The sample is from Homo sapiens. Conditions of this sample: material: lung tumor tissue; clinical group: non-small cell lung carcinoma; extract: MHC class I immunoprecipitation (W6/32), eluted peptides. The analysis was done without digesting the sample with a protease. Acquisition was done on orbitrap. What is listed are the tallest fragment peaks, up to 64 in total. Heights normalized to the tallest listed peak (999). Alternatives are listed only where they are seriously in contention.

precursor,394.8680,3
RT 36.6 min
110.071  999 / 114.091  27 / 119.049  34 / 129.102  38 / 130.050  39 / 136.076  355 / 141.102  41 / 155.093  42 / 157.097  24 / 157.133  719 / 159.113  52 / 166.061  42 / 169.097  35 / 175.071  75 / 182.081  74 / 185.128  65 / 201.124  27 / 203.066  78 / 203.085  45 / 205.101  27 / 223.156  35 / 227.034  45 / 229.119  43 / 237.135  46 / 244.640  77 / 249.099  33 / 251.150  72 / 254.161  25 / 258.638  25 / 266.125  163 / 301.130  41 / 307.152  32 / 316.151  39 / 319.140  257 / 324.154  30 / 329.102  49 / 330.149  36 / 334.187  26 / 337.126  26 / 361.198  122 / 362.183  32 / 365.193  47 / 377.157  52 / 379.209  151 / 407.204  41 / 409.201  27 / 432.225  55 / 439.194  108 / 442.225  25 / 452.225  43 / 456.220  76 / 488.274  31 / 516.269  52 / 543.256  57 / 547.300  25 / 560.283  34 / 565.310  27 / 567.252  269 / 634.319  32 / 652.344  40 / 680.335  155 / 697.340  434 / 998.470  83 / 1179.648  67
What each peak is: 110.07 is immonium H | 136.08 is immonium Y | 157.13 is a2 | 175.07 is int DS-CO | 182.08 is y1 | 185.13 is b2 | 201.12 is int ID-CO | 203.07 is int DS | 223.16 is int LH-CO | 229.12 is int ID | 237.14 is int VH | 251.15 is int LH | 266.13 is int HQ | 301.13 is y2-H2O | 316.15 is int IDS | 319.14 is y2 | 365.19 is int VHQ | 379.21 is int HQL | 432.23 is y3 | 439.19 is int DSVH | 442.23 is y7 2+ | 452.23 is int SVHQ | 516.27 is int HQLH | 543.26 is y4-NH3 | 560.28 is y4 | 697.34 is y5 | 998.47 is y8
Putative peptide: AIDSVHQLHY (0.99)
Calculated monoisotopic mass: 1181.5829 Da; Intensity explained: 69%; Cleavages seen: 7 of 9; Protein: Serine/threonine-protein kinase MRCK alpha (CDC42BPA, Q5VT25); Protein positions: 188-197; Neutral mass: 1181.582 Da; Residues the ladder does not order: A1-I2, S4-V5